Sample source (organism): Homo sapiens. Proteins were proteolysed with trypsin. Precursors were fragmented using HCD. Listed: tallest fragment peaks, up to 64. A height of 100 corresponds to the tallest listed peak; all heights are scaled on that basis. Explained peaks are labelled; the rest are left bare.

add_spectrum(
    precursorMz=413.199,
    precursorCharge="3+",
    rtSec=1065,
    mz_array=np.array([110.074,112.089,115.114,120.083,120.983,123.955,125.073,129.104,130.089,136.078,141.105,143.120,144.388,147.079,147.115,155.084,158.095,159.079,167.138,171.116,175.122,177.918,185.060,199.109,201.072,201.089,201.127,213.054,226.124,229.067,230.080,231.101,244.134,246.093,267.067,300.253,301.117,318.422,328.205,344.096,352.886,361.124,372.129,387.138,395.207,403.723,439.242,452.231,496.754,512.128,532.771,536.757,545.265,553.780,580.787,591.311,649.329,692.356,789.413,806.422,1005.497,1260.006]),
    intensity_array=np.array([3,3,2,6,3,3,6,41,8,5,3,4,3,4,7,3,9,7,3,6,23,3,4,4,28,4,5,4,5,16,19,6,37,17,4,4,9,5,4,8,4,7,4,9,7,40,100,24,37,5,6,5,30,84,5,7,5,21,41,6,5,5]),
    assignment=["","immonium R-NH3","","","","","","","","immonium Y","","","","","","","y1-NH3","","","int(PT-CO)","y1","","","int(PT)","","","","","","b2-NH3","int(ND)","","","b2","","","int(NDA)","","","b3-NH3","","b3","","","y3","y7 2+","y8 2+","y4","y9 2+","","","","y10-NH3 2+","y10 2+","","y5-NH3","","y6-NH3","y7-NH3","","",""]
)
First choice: MNDAPTRGYGR, probability 0.99
Modified residues: none
Share of listed intensity explained: 65%
Protein match: Alpha-N-acetylgalactosaminide alpha-2,6-sialyltransferase 5 (ST6GALNAC5, Q9BVH7)
Position in protein: 123-133
Taxon: Homo sapiens
Neutral mass: 1236.575 Da
Order taken from the database: P5-R7, Y9-G10